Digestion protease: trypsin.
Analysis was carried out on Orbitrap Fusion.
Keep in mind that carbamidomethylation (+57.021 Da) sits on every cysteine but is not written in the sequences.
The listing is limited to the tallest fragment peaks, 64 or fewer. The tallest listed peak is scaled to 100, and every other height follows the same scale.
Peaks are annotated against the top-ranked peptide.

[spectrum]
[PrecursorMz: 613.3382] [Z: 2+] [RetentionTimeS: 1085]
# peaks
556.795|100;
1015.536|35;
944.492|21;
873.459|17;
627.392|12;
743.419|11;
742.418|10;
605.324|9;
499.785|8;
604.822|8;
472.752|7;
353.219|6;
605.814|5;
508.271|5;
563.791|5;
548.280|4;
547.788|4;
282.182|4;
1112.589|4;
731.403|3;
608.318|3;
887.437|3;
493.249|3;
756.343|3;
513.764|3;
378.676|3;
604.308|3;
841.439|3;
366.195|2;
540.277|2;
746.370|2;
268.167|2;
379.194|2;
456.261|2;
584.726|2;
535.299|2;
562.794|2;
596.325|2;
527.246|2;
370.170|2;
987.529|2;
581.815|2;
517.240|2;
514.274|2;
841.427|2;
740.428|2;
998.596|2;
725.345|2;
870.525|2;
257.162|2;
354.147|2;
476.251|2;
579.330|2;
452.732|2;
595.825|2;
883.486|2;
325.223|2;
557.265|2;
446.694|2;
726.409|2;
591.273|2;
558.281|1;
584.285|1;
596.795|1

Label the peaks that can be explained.
- y5, 627.392
- y6, 742.418
- y7, 873.459
- y8, 944.492
- y8 2+, 472.752
- y9, 1015.536
- y9 2+, 508.271
- y10, 1112.589
- y10 2+, 556.795
- b3, 282.182
- b4, 353.219
- b10 2+, 540.277
- y10-H2O 2+, 547.788
- y10-NH3 2+, 548.280
- a4, 325.223
- precursor-NH3 2+, 604.822
- precursor-NH3 2+ M+1, 605.324

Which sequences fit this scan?
LPAAMDNRPLK
Probability correct: 99%
Other possibilities: -